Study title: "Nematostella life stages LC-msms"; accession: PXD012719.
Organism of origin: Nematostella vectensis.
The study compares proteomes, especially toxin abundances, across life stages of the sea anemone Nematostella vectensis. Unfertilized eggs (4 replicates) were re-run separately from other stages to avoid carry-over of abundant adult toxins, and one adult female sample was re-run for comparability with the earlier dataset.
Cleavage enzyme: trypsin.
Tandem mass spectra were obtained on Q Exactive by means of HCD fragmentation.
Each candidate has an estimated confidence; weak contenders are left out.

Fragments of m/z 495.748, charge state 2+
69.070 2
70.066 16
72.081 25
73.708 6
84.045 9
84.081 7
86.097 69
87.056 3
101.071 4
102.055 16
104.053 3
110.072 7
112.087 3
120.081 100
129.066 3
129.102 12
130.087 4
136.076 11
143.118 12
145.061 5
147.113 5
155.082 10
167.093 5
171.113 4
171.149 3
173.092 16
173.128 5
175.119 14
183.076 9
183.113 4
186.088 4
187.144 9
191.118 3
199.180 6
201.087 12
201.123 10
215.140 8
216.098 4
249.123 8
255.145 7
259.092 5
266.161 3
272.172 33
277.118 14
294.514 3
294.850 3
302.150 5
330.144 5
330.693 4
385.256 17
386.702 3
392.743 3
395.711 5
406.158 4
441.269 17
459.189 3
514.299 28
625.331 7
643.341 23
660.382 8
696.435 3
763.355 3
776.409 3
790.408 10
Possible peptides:
* EAFEEIPR, probability 0.99
Molecular formula: C44H67N11O15; Theoretical neutral mass: 989.4818 Da; Bond coverage: 6 of 7; From protein: Anoctamin (NEMVEDRAFT_v1g30680, A7RKU9); Protein positions: 576-583; Measured neutral mass: 989.481 Da
Annotated peaks:
70.066: immonium P
84.045: immonium E-H2O
86.097: immonium L/I
102.055: a1
112.087: immonium R-NH3
120.081: immonium F
173.092: a2
175.119: y1
183.076: b2-H2O
201.087: b2
249.123: int(FE-CO)
255.145: y2-NH3
259.092: int(EE)
272.172: y2
277.118: int(FE)
330.144: b3-H2O
385.256: y3
386.702: y6-H2O 2+
395.711: y6 2+
406.158: int(FEE)
459.189: b4-H2O
514.299: y4
625.331: y5-H2O
643.341: y5
790.408: y6